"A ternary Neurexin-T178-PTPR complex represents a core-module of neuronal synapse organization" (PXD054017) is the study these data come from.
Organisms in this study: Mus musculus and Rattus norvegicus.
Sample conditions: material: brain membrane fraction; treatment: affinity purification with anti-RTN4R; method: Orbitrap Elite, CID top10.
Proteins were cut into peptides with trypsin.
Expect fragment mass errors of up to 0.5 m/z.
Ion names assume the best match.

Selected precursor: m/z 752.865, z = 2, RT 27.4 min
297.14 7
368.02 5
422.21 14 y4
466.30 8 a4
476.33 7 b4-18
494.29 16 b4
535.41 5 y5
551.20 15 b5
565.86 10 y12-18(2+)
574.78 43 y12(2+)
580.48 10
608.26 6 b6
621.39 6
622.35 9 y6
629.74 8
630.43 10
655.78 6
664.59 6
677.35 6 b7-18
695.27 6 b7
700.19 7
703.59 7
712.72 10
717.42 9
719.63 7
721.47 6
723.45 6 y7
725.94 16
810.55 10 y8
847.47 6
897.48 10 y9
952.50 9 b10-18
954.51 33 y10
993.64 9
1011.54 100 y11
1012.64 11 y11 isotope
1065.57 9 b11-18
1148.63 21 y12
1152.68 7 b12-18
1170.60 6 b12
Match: [Formyl]-ISQHGGSSTSLSSTK
Certainty: more likely than not
Alternatives: IS[Formyl]QHGGSSTSLSSTK (less likely)
Precursor neutral mass: 1503.715 Da